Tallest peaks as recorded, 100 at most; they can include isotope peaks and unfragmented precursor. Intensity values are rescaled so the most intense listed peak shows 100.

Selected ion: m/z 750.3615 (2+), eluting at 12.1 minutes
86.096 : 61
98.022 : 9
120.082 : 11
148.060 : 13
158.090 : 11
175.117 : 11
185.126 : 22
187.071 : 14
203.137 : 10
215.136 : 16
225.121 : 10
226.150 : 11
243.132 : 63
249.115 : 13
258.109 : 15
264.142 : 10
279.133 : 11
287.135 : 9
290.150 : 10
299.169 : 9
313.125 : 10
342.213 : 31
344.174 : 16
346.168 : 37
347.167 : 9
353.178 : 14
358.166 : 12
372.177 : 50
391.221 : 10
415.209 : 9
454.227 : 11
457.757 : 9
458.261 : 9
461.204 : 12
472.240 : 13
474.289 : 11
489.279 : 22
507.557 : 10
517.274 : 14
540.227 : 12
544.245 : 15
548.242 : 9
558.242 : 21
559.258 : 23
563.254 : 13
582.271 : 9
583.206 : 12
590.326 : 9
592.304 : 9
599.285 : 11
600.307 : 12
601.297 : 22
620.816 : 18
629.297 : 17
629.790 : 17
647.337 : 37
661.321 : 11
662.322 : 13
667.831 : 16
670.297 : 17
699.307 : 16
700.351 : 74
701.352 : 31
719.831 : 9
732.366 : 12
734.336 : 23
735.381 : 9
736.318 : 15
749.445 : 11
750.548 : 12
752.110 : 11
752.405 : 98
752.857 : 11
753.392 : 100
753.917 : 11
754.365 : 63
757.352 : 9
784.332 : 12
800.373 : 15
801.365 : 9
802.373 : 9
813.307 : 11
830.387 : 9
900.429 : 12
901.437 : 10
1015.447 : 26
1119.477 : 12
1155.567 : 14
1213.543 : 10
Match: IEELDAEPKEPTE, fairly confident
Elemental formula: C64H102N14O27
Monoisotopic mass: 1498.7039 Da
Precursor error: +3.0 ppm
Share of listed intensity explained: 28%
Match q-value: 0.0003
Marked peaks:
86.096 immonium L/I
148.060 y1
215.136 a2
225.121 b2-H2O
243.132 b2
346.168 y3
372.177 b3
582.271 b5-H2O
629.297 y11^2
667.831 b12-H2O^2
700.351 y6
701.352 y6 isotope
800.373 b7
900.429 y8
901.437 y8 isotope
1015.447 y9

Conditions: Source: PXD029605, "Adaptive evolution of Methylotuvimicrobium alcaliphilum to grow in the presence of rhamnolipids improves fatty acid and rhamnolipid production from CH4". Taxonomy: Methylotuvimicrobium alcaliphilum 20Z. Sample conditions: material: cells; medium: Pi medium with methane. Protease: trypsin. The data come from 6550 iFunnel Q-TOF LC/MS.